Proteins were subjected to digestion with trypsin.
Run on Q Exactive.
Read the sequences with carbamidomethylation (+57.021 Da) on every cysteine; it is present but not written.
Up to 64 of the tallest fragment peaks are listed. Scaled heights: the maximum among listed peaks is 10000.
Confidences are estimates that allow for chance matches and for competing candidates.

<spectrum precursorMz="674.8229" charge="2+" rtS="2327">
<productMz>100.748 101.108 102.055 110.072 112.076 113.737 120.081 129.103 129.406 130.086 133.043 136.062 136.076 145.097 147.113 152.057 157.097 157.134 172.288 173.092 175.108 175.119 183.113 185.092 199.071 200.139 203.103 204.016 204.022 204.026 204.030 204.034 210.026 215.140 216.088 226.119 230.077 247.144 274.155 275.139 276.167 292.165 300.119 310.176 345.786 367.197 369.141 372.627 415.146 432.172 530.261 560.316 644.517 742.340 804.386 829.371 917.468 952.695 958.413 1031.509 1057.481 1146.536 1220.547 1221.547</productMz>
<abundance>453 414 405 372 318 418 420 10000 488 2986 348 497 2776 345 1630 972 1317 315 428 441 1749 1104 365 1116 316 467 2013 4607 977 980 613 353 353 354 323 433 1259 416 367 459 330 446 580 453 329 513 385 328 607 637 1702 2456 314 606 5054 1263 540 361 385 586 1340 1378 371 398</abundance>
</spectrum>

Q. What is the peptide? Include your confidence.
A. KYVESPDYGYK - almost certain

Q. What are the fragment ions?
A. 147.11 [y1] | 310.18 [y2] | 367.20 [y3] | 530.26 [y4] | 742.34 [y6] | 829.37 [y7] | 958.41 [y8] | 1057.48 [y9] | 1220.55 [y10] | 292.17 [b2] | 129.10 [y1-H2O] | 130.09 [y1-NH3] | 274.16 [b2-H2O] | 275.14 [b2-NH3] | 101.11 [a1] | 300.12 [int. SPD] | 102.06 [imm(E)] | 136.08 [imm(Y)] | 1221.55 [y10 isotope]

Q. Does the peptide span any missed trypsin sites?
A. 1 left uncut: after K1.